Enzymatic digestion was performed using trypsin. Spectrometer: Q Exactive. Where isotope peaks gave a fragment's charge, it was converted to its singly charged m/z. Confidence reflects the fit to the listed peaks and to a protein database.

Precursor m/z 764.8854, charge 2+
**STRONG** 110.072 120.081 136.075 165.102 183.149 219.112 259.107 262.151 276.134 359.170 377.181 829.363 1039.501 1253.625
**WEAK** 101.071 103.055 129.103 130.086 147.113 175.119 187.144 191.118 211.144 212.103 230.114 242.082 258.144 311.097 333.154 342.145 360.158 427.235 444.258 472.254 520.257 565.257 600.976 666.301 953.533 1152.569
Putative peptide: FQTLPIYTTDSSR
Confidence: 0.50
Could also be: FQTLPIYTTSDSR, 0.25; none of these, 0.25
The peaks leave doubt about the order of one residue pair.
Neutral mass: 1527.756 Da
Labelled peaks under the best match: 175.12 = y1, 262.15 = y2, 565.26 = y5, 666.30 = y6, 829.36 = y7, 1039.50 = y9, 520.26 = y9(2+), 1152.57 = y10, 1253.63 = y11, 276.13 = b2, 377.18 = b3, 259.11 = b2-17, 359.17 = b3-18, 360.16 = b3-17, 472.25 = b4-18, 183.15 = internal LP-28, 211.14 = internal LP, 212.10 = internal QT-18, 230.11 = internal QT, 101.07 = Q immonium, 120.08 = F immonium, 136.08 = Y immonium